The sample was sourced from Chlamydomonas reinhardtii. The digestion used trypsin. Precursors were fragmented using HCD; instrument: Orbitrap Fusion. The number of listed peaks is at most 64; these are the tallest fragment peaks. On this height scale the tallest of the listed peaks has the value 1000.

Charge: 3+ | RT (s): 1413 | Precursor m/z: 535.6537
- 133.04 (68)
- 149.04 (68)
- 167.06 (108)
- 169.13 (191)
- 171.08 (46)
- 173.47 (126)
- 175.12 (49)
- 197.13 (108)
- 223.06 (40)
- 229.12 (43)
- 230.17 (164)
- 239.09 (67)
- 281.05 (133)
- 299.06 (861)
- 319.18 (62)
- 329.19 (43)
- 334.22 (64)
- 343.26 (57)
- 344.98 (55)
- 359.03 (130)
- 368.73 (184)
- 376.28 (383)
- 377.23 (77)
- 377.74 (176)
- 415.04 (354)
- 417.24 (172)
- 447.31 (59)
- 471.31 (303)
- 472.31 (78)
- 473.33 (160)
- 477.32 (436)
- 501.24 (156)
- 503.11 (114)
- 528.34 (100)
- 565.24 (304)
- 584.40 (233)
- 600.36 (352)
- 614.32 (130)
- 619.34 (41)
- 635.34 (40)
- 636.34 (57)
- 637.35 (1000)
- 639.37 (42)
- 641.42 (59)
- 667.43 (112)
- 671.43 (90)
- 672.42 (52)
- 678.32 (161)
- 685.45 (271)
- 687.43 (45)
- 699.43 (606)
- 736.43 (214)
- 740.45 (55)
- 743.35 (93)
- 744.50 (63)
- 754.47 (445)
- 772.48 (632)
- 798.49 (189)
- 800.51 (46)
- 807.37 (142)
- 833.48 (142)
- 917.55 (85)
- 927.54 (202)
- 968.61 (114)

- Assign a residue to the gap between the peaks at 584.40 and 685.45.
  The spacing of 101.05 matches threonine (T), whose residue mass is 101.05.

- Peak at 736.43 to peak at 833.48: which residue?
  Gap: 97.05 | Match: proline (P) | Residue mass: 97.05

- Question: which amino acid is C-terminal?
  The residue is lysine (K).

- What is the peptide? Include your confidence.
  #1 [TMT6plex]-LQLTSPVC[Carbamidomethyl]TK[TMT6plex] (prob. 0.99)

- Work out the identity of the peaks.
    133.04 imm(C(cam))
  169.13 int. PV-CO
  197.13 int. PV
  230.17 intact tag
  319.18 y3²⁺
  376.28 y1
  417.24 y5²⁺
  471.31 b2
  477.32 y2
  584.40 b3
  619.34 y3-H2O
  637.35 y3
  667.43 b4-H2O
  685.45 b4
  736.43 y4
  754.47 b5-H2O
  772.48 b5
  833.48 y5

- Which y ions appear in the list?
  y1, y2, y3, y4 and y5.